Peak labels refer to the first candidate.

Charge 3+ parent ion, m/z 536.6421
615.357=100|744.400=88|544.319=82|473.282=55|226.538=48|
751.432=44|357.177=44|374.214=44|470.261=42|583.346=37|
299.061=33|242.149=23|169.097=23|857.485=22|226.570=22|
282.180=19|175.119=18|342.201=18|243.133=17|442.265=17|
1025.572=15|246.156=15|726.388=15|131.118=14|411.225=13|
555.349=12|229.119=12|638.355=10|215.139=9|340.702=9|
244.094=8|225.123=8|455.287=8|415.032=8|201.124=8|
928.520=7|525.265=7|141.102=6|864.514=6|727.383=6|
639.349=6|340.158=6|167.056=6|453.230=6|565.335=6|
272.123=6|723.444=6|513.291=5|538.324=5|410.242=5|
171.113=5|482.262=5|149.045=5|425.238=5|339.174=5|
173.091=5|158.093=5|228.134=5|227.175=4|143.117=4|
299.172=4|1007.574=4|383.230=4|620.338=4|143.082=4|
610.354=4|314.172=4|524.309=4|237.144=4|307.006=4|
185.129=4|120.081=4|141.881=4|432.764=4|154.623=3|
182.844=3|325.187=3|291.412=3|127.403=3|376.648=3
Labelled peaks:
* 141.102 = internal PA-CO
* 143.082 = internal AA
* 143.117 = internal AV-CO
* 158.093 = y1-NH3+
* 169.097 = internal PA
* 171.113 = internal AV
* 175.119 = y1+
* 185.129 = internal AL
* 201.124 = internal DI-CO
* 215.139 = internal LE-CO
* 225.123 = b2-NH3+
* 227.175 = internal IL
* 228.134 = internal VQ
* 229.119 = internal DI
* 237.144 = y4++
* 242.149 = b2+
* 243.133 = internal LE
* 244.094 = internal QD
* 246.156 = y2+
* 272.123 = internal EAA
* 282.180 = internal LPA
* 299.172 = internal AVQ
* 314.172 = internal ALE
* 342.201 = internal DIL
* 357.177 = b3+
* 374.214 = y3+
* 411.225 = internal PALE
* 442.265 = a4+
* 453.230 = b4-NH3+
* 470.261 = b4+
* 473.282 = y4+
* 482.262 = internal PALEA
* 513.291 = y10++
* 544.319 = y5+
* 555.349 = a5+
* 565.335 = b5-H2O+
* 583.346 = b5+
* 615.357 = y6+
* 723.444 = a7+
* 726.388 = y7-H2O+
* 744.400 = y7+
* 751.432 = b7+
* 857.485 = y8+
* 864.514 = b8+
* 928.520 = y9+
* 1025.572 = y10+
Best hit: LQDILPALEAAVQAR [0.99]
Matched intensity: 77%
Backbone bonds with an ion: 13 of 14
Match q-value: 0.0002

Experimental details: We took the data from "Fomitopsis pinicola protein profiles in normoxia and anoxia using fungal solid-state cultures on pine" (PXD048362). The sample is from Fomitopsis pinicola. Proteins run briefly into SDS-PAGE, excised as a single band, trypsin digested; peptides analysed by LC-MS/MS on an Orbitrap (Q-Exactive HF / Exploris 480). Proteolytic enzyme: trypsin. Data were collected on Orbitrap Exploris 480.